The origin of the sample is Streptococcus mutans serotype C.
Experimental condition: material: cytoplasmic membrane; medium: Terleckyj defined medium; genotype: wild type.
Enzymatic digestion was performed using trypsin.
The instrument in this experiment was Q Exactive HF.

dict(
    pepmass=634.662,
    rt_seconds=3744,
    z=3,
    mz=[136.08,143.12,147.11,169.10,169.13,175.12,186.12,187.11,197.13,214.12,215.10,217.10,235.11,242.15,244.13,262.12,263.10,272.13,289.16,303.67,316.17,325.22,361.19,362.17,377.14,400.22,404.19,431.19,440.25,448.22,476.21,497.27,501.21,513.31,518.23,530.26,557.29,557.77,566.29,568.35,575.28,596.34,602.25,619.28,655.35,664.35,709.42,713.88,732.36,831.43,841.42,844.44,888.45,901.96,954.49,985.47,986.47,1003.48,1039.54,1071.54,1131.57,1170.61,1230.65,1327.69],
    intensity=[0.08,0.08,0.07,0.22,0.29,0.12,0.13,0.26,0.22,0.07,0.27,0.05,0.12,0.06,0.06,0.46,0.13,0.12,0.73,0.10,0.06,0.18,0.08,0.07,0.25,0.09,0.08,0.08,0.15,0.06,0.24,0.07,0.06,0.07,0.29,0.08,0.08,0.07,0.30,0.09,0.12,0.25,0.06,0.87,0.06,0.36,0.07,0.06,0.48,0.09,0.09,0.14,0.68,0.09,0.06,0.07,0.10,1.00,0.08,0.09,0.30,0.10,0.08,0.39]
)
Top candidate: VDFNVPVKDGVITNDNR
Reliability: 99%
Modified residues: none | Share of listed intensity explained: 86% | Protein: Phosphoglycerate kinase (pgk, Q8DVV2) | Taxon: Streptococcus mutans
Peak labels:
m/z 175.12: y1 +R
m/z 289.16: y2 +N
m/z 404.19: y3 +D
m/z 518.23: y4 +N
m/z 619.28: y5 +T
m/z 732.36: y6 +I
m/z 831.43: y7 +V
m/z 888.45: y8 +G
m/z 1003.48: y9 +D
m/z 1131.57: y10 +K
m/z 566.29: y10^2
m/z 1230.65: y11 +V
m/z 1327.69: y12 +P
m/z 664.35: y12^2
m/z 713.88: y13^2 +V
m/z 844.44: y15^2 +FN
m/z 901.96: y16^2 +D
m/z 215.10: b2 +VD
m/z 362.17: b3 +F
m/z 476.21: b4 +N
m/z 575.28: b5 +V
m/z 1071.54: b10
m/z 1170.61: b11 +V
m/z 272.13: y2-NH3
m/z 501.21: y4-NH3
m/z 602.25: y5-NH3
m/z 985.47: y9-H2O
m/z 557.29: y10-H2O^2
m/z 557.77: y10-NH3^2
m/z 655.35: y12-H2O^2
m/z 187.11: a2
m/z 448.22: a4
m/z 169.13: internal VP-CO
m/z 186.12: internal NV-CO
m/z 197.13: internal VP
m/z 214.12: internal NV
m/z 244.13: internal KD
m/z 262.12: internal FN
m/z 325.22: internal PVK
m/z 361.19: internal FNV
m/z 377.14: internal DFN
m/z 400.22: internal VKDG
m/z 440.25: internal PVKD
m/z 497.27: internal PVKDG
m/z 596.34: internal PVKDGV